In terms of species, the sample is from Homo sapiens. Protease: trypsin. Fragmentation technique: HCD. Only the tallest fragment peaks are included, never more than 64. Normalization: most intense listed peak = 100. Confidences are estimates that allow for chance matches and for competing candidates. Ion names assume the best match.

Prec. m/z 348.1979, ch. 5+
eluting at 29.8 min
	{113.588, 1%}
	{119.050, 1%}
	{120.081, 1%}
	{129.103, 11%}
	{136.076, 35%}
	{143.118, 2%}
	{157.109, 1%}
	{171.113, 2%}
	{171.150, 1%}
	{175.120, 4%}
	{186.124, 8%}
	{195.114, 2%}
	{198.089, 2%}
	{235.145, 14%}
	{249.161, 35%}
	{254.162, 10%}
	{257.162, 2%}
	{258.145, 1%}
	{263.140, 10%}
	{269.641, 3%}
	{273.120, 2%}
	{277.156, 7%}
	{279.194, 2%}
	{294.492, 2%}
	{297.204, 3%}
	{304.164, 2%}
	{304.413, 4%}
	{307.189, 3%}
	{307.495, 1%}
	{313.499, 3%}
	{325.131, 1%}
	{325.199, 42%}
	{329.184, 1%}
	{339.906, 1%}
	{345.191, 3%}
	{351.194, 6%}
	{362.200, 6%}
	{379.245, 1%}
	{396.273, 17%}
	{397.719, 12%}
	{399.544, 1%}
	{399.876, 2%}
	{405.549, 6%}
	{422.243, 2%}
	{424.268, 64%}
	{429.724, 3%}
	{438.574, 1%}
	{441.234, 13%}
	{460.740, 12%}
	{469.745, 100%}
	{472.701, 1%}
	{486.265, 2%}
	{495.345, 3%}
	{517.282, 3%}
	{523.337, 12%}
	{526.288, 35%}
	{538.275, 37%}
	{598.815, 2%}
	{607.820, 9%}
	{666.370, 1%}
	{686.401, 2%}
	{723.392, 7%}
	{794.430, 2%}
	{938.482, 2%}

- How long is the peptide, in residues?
  Its length is 16 residues.

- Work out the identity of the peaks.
  175.120: y1, 304.164: y2, 538.275: y4, 269.641: y4(2+), 666.370: y5, 723.392: y6, 362.200: y6(2+), 794.430: y7, 397.719: y7(2+), 441.234: y8(2+), 294.492: y8(3+), 938.482: y9, 469.745: y9(2+), 313.499: y9(3+), 526.288: y10(2+), 351.194: y10(3+), 607.820: y11(2+), 405.549: y11(3+), 438.574: y12(3+), 254.162: b2, 325.199: b3, 424.268: b4, 523.337: b5, 686.401: b6, 157.109: y1-H2O, 460.740: y9-H2O(2+), 517.282: y10-H2O(2+), 598.815: y11-H2O(2+), 307.189: b3-H2O, 297.204: a3, 396.273: a4, 495.345: a5, 143.118: AV-CO internal, 171.113: AV internal, 186.124: GK internal, 235.145: VY-CO internal, 249.161: YI-CO internal, 257.162: AGK internal, 258.145: IGS internal, 263.140: VY internal, 273.120: GSAG internal, 277.156: YI internal, 329.184: IGSA internal, 136.076: immonium Y

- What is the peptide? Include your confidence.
  RPAVVYIGSAGKPHER
Probability: 99%

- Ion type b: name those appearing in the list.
  b2, b3, b4, b5 and b6.

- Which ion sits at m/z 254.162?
  The ion b2 accounts for m/z 254.162: the first 2 residues (RP), charge 1+.

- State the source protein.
  Probable ATP-dependent RNA helicase DDX23 (DDX23, Q9BUQ8), residues 623 to 638.